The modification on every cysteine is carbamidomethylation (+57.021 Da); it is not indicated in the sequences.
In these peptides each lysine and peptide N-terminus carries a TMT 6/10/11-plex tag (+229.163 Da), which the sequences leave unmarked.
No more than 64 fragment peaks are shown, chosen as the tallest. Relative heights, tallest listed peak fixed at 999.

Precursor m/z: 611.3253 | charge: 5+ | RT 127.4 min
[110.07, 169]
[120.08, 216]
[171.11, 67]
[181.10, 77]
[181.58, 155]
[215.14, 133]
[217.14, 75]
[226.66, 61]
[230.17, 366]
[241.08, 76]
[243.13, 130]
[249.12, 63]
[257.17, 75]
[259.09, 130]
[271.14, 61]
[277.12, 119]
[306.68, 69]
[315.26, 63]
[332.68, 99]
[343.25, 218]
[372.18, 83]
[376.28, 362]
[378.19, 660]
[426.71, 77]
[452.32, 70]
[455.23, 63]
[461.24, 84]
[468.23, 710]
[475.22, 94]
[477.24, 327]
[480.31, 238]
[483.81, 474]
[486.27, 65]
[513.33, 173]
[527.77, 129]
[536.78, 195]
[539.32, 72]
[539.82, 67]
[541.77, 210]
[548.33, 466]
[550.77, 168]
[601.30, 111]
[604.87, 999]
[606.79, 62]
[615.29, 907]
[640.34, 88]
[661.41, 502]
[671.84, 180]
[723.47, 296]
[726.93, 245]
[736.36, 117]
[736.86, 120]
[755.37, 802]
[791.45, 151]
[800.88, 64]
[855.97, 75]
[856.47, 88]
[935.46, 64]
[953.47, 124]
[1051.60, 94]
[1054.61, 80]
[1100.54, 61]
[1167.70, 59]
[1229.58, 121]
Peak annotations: {"y8^2+": 604.87, "b8^2+": 615.29, "b4": 755.37, "b6-H2O^2+": 468.23, "b4^2+": 378.19, "y9^2+": 661.41, "y6^2+": 483.81, "y7^2+": 548.33, "cleaved tag": 230.17, "y1": 376.28, "b6^2+": 477.24, "y4": 723.47, "y10^2+": 726.93, "b2": 480.31, "b1": 343.25, "immonium F": 120.08, "b7-H2O^2+": 541.77, "b9^2+": 671.84, "y2": 513.33, "immonium H": 110.07, "b7^2+": 550.77, "y11^2+": 791.45, "int(EL-CO)": 215.14, "int(EL)": 243.13, "int(EE)": 259.09, "b6": 953.47, "b8": 1229.58, "b10^2+ M+1": 736.86, "int(FE)": 277.12, "b10^2+": 736.36, "int(PTFE)": 475.22, "b3": 640.34, "y12^2+ M+1": 856.47, "int(ELE)": 372.18, "b5^2+": 426.71, "int(EE-H2O)": 241.08, "y12^2+": 855.97, "y2^2+": 257.17, "y7-H2O^2+": 539.32, "a2": 452.32, "y7-NH3^2+": 539.82, "int(LESR)": 486.27, "b11^2+": 800.88, "b6-H2O": 935.46, "int(TF)": 249.12, "a1": 315.26, "b7": 1100.54}
Match: LHCDPTFELEEMILESRPLHK
Assignment confidence: near certain, 99%
Other contenders: none close
Modified residues: only the fixed ones
Formula: C130[13C]8H220N32[15N]2O39S2
Calculated monoisotopic mass: 3051.5927 Da
Precursor error: -0.9 ppm
Share of listed intensity explained: 88%
Bond coverage: 18 of 20
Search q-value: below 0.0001
Protein: Serine/threonine-protein kinase 32C (Stk32c, Q8QZV4)
Organism: Mus musculus
Neutral mass: 3051.590 Da
Order taken from the database: S16-R17, P18-L19

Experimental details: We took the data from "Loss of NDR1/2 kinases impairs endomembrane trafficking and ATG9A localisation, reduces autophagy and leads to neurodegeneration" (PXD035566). Sample: Mus musculus. The study asks how loss of the kinases NDR1 and NDR2 in neurons affects brain proteostasis, endocytosis and autophagy. Hippocampi from five neuron-specific Ndr1/2 double knockout mice and five control littermates at postnatal day 20 were TMT 10-plex labelled and analysed for total proteome and phosphoproteome. Only two runs are deposited: one high-pH fraction of the total proteome acquired with two fragmentation methods. Sample conditions: strain: C57BL/6J background; material: hippocampus; time: postnatal day 20; extract: total proteome (phospho-enrichment flow-through), high-pH reversed-phase fraction; tmt mix: 5 control and 5 Ndr1/2 double knockout hippocampi; fraction: high-pH fraction 4. Cleaved with trypsin. These are HCD spectra acquired on Orbitrap Eclipse.